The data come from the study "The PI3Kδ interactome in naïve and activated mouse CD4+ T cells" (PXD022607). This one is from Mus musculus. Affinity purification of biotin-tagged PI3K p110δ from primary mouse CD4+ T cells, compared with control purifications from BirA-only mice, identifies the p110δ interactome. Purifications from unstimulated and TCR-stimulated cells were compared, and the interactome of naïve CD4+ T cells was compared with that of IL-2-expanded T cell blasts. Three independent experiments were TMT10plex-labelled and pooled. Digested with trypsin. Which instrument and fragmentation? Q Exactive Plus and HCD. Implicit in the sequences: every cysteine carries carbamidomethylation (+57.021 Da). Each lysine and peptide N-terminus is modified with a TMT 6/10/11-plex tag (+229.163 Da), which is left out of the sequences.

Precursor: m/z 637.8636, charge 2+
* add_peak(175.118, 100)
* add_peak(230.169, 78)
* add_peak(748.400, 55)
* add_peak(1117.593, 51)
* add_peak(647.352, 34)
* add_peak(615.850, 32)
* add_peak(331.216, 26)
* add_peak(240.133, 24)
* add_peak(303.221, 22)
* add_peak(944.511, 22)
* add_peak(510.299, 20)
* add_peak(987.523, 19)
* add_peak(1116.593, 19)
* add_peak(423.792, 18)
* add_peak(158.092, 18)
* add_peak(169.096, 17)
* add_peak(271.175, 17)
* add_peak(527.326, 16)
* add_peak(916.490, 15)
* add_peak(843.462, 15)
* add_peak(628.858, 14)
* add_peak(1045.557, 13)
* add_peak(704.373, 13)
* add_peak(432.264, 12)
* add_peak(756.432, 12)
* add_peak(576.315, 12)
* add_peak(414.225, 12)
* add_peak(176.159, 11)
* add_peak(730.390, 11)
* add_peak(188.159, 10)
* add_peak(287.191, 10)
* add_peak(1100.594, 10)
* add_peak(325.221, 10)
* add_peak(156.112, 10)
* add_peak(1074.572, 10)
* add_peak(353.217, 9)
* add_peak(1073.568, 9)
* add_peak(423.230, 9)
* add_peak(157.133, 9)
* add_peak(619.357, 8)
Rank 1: TTSGATPAAIR
Conf.: very strong
Also possible: none
Modified residues: only the fixed ones
Molecular formula: C51[13C]4H96N15[15N]O18
Calculated mass: 1273.7193 Da
Mass error: -5.2 ppm
Intensity explained: 69%
Bonds covered: 9 of 10
Source protein: Macrophage-capping protein (Capg, Q99LB4)
Species: Mus musculus
Fragment ions: 158.092 is y1-NH3; 169.096 is int. PA; 175.118 is y1; 230.169 is whole tag; 240.133 is int. PAA; 271.175 is y2-NH3; 303.221 is a1; 331.216 is b1; 353.217 is int. PAAI; 432.264 is b2; 510.299 is y5-NH3; 527.326 is y5; 576.315 is b4; 619.357 is a5; 628.858 is parent-H2O++; 647.352 is b5; 730.390 is b6-H2O; 748.400 is b6; 756.432 is y8; 843.462 is y9; 916.490 is b8; 944.511 is y10; 987.523 is b9